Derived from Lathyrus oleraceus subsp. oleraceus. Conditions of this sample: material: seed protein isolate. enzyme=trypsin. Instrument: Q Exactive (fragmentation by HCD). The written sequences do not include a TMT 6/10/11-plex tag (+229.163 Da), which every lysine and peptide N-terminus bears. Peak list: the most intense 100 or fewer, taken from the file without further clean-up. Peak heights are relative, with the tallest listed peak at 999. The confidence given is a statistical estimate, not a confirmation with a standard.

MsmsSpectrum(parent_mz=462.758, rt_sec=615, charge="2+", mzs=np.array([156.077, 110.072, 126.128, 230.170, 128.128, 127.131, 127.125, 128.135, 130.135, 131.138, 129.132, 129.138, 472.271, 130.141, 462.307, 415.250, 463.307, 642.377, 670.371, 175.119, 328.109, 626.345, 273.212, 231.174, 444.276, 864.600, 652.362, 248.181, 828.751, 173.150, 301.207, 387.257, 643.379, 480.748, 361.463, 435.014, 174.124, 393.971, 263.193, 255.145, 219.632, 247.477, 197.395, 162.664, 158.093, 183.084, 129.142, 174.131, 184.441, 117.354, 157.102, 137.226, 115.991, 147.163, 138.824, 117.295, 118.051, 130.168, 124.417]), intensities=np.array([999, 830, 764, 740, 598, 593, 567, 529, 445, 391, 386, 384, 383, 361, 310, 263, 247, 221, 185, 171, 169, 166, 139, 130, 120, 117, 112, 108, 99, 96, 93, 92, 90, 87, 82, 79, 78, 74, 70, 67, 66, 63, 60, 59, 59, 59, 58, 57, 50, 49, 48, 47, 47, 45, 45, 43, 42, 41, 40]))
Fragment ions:
m/z 156.077: y1 +H
m/z 255.145: y2 +V
m/z 301.207: b1 +A
m/z 415.250: b2 +N
m/z 472.271: b3 +G
m/z 670.371: b5 +PT
m/z 652.362: b5-H2O
m/z 273.212: a1
m/z 387.257: a2
m/z 444.276: a3
m/z 642.377: a5
m/z 110.072: H immonium
m/z 230.170: whole tag
m/z 126.128: tag reporter
m/z 127.125: tag reporter
m/z 127.131: tag reporter
m/z 128.128: tag reporter
m/z 128.135: tag reporter
m/z 129.132: tag reporter
m/z 129.138: tag reporter
m/z 129.142: tag reporter
m/z 130.135: tag reporter
m/z 130.141: tag reporter
m/z 131.138: tag reporter
m/z 231.174: whole tag+i
m/z 643.379: a5+i
Best hit: ANGPTVH
Estimated probability: 95%
Mods: only the fixed ones | Intensity explained: 77% | Backbone bonds with an ion: 5 of 6 | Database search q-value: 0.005